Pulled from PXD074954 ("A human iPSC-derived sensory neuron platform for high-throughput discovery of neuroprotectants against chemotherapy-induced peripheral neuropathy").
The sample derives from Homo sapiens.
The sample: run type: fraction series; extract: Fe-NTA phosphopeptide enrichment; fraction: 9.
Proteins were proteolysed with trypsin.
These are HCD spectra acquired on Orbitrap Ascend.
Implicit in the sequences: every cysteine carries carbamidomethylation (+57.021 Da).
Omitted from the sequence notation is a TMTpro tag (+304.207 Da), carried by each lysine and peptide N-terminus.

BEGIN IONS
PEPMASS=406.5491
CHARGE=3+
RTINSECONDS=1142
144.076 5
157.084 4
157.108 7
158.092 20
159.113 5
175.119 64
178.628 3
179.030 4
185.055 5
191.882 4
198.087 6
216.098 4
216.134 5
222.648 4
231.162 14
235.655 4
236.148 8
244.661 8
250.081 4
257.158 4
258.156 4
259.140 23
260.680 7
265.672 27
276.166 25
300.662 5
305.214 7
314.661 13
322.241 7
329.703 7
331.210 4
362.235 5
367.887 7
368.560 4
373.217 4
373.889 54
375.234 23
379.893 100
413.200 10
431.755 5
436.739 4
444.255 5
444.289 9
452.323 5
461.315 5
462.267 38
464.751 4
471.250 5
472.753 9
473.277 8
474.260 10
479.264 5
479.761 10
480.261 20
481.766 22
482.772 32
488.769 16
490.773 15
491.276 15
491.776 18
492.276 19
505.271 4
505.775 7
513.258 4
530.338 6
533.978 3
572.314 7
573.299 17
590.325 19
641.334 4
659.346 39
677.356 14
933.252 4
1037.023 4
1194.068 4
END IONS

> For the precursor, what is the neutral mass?
Take the m/z, subtract 1.00728, multiply what remains by 3, and you get 1216.625 Da.

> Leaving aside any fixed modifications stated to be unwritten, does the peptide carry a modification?
Yes, namely phosphorylation on S2.

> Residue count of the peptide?
7 residues in total.

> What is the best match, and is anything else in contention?
RS(ph)QSVTR, 99%

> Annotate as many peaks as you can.
175.119: y1, 373.889: precursor-H3PO4^3, 659.346: y6-H3PO4, 462.267: y4, 265.672: b2-H3PO4^2, 276.166: y2, 375.234: y3, 259.140: y2-NH3, 158.092: y1-NH3, 590.325: y5, 573.299: y5-NH3, 231.162: b1^2, 314.661: b2^2, 413.200: b4-H2O^2, 473.277: b6-H3PO4^2, 157.108: y1-H2O, 572.314: y5-H2O, 305.214: intact tag, 329.703: b3-H3PO4^2, 530.338: b2-H3PO4, 198.087: internal-QS-H2O, 461.315: b1, 444.255: y4-H2O, 216.098: internal-QS, 373.217: b4-H3PO4^2, 258.156: y2-H2O, 513.258: b6-H2O^2

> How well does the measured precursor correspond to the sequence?
The m/z calculates to 406.5489, so the error is +0.4 ppm.